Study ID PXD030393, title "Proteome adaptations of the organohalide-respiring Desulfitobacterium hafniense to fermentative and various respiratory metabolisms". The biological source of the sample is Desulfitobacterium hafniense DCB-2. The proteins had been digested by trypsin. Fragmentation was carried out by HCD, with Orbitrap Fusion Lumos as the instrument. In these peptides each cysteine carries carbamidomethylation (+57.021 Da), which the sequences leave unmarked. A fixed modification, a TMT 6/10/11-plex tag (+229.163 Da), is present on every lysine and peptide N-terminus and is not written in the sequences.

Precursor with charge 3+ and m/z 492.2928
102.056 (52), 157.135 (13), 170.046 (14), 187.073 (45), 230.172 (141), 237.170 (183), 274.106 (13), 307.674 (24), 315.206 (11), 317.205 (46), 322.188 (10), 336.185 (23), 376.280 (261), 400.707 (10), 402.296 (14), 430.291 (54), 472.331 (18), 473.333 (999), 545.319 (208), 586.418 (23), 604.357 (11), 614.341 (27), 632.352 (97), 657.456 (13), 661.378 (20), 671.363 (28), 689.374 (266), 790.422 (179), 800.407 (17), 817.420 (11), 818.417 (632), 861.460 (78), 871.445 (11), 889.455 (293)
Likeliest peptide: SLDSGEALPK
Assignment confidence: 0.99
Modified residues: only the fixed ones
Calculated monoisotopic mass: 1473.8445 Da
Intensity explained: 96%
Bond coverage: 9 of 9
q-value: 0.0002
Annotated peaks: {"y1 +K": 376.280, "y2 +P": 473.333, "y2^2+": 237.170, "y3 +L": 586.418, "y4 +A": 657.456, "b1 +S": 317.205, "b2 +L": 430.291, "b3 +D": 545.319, "b4 +S": 632.352, "b5 +G": 689.374, "b6 +E": 818.417, "b7 +A": 889.455, "b4-H2O": 614.341, "b5-H2O": 671.363, "b6-H2O": 800.407, "b7-H2O": 871.445, "a2": 402.296, "a4": 604.357, "a5": 661.378, "a6": 790.422, "a7": 861.460, "int(GE)": 187.073, "int(SGE)": 274.106, "imm E": 102.056, "tag ion": 230.172}